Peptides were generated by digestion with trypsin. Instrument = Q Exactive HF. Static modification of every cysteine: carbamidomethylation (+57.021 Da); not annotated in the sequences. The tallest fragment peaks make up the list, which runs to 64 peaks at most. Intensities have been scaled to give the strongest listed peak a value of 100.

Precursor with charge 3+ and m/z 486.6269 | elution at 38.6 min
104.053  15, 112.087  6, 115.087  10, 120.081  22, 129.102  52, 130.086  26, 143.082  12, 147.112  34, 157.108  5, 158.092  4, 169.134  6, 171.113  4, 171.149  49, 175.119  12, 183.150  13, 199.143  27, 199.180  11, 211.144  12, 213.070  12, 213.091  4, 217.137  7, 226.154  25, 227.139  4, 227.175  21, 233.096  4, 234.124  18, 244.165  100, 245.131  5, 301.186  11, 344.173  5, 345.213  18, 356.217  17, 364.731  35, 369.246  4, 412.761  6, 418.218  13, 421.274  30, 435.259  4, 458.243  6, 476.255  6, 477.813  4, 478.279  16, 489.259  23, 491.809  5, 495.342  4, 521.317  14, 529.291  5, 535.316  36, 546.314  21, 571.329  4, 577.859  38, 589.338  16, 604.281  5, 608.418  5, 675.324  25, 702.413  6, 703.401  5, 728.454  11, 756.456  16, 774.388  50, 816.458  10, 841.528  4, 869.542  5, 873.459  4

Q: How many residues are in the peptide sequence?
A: A total of 12 residues.

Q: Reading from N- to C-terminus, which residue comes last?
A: Lysine (K).

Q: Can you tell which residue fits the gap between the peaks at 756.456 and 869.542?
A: Observed difference: 113.086. Matching residue: leucine or isoleucine (L/I). Residue mass: 113.084.

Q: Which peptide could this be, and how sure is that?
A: NFRKPLILMTPK
Match confidence: very high, 99%

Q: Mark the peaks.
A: y1 at 147.11 | y2 at 244.17 | y3 at 345.21 | y4 at 476.26 | y5 at 589.34 | y6 at 702.41 | b3 at 418.22 | b4 at 546.31 | b6 at 756.46 | b7 at 869.54 | b8^2+ at 491.81 | y1-H2O at 129.10 | y1-NH3 at 130.09 | y2-H2O at 226.15 | y2-NH3 at 227.14 | y4-H2O at 458.24 | y5-H2O at 571.33 | b4-NH3 at 529.29 | a2 at 234.12 | a6 at 728.45 | internal RKPL at 495.34 | imm M at 104.05 | imm R-NH3 at 112.09 | imm F at 120.08